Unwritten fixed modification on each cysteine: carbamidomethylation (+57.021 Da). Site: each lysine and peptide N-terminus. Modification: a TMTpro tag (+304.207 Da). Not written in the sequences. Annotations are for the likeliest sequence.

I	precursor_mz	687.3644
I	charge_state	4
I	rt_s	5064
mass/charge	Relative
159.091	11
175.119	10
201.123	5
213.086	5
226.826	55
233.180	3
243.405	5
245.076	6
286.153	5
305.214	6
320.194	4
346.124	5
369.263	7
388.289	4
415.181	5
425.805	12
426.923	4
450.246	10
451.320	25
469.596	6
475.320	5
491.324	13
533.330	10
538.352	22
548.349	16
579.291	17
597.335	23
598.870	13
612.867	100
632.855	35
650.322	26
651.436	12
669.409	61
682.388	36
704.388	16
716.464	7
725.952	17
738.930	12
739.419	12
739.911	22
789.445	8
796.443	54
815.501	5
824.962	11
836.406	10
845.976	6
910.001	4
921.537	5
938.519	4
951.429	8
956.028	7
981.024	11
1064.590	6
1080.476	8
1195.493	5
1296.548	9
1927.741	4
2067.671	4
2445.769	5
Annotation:
612.867 b5^2
669.409 b6^2
650.322 y5
579.291 y4
725.952 b7^2
548.349 b4^2
491.324 b3^2
425.805 b2^2
159.091 imm. W
836.406 y6
450.246 y3
175.119 y1
1296.548 y10
951.429 y7
1080.476 y8
956.028 b11^2
369.263 b1^2
305.214 tag ion
245.076 int. DE
1195.493 y9
286.153 y2-17
346.124 int. TDE
Interpretation: KIMNELITDEDWAEFQR (confidence 99%)
Calculated mass: 2745.4293 Da
Precursor error: -0.3 ppm
Explained intensity: 44%
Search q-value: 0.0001
Source protein: ATP synthase epsilon chain (atpC, Q6MGM8)
Position in protein: 105-121
Taxon: Bdellovibrio bacteriovorus
Observed mass: 2745.428 Da
Order not shown by the fragments: F15-Q16

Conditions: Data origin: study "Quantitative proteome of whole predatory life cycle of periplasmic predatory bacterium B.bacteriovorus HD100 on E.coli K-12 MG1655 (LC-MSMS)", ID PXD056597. The sample analysed here came from Bdellovibrio bacteriovorus HD100. Experimental condition: strain: HD100 and K-12 MG1655; material: cell pellet; genotype: wild type; medium: Ca/HEPES buffer. The protein sample was treated with trypsin for digestion. The peptides were measured on Orbitrap Fusion Lumos.